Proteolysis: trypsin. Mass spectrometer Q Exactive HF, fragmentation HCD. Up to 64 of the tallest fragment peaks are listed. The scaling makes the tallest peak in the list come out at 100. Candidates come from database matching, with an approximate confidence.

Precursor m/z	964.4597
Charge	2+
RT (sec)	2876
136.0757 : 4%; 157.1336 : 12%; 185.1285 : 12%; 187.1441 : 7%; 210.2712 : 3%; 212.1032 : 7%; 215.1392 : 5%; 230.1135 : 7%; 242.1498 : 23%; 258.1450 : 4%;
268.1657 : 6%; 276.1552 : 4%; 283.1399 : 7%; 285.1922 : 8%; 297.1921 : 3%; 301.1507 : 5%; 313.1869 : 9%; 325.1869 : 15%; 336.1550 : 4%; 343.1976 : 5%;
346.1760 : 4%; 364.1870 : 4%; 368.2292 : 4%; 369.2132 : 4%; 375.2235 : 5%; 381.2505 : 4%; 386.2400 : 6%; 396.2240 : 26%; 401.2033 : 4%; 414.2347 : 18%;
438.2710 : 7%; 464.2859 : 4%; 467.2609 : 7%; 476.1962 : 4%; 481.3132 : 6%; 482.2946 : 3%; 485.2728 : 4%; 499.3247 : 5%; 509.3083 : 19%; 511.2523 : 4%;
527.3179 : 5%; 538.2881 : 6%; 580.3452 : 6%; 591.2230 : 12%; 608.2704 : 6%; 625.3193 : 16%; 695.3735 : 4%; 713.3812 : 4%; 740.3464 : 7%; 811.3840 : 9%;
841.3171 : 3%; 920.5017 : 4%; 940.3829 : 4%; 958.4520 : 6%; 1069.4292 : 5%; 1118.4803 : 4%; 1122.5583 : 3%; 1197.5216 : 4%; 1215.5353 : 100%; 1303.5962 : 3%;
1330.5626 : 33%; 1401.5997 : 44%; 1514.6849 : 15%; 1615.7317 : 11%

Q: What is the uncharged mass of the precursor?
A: Applying (m/z − 1.00728) × 2 yields 1926.905 Da.

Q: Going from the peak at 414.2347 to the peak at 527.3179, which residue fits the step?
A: Gap: 113.0832 | Match: leucine or isoleucine (L/I) | Residue mass: 113.0841

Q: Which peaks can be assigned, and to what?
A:
| m/z | ion |
|---|---|
| 136.0757 | imm(Y) |
| 157.1336 | a_2 |
| 185.1285 | b_2 |
| 187.1441 | int TI-CO |
| 212.1032 | int GAT-H2O |
| 215.1392 | int TI |
| 230.1135 | int GAT |
| 242.1498 | b_3 |
| 258.1450 | y_2-H2O |
| 276.1552 | y_2 |
| 285.1922 | a_4 |
| 313.1869 | b_4 |
| 343.1976 | int LGAT |
| 375.2235 | y_3 |
| 386.2400 | a_5 |
| 396.2240 | b_5-H2O |
| 401.2033 | int TIAD |
| 414.2347 | b_5 |
| 476.1962 | int PC[+57.0215]FA |
| 499.3247 | a_6 |
| 509.3083 | b_6-H2O |
| 527.3179 | b_6 |
| 538.2881 | y_4 |
| 580.3452 | b_7-H2O |
| 591.2230 | int PC[+57.0215]FAD |
| 608.2704 | y_10++ |
| 625.3193 | y_5 |
| 695.3735 | b_8-H2O |
| 713.3812 | b_8 |
| 740.3464 | y_6 |
| 811.3840 | y_7 |
| 958.4520 | y_8 |
| 1118.4803 | y_9 |
| 1197.5216 | y_10-H2O |
| 1215.5353 | y_10 |
| 1303.5962 | b_13 |
| 1330.5626 | y_11 |
| 1401.5997 | y_12 |
| 1514.6849 | y_13 |
| 1615.7317 | y_14 |

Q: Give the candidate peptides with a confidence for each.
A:
1. ALGATIADPC[+57.0215]FADSYVEK (99%)

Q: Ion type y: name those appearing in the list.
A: y2, y3, y4, y5, y6, y7, y8, y9, y10, y11, y12, y13 and y14.

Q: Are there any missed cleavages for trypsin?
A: It has none.

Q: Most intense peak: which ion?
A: For m/z 1215.5353, the assignment is y_10: the last 10 residues (PCFADSYVEK), charge 1+.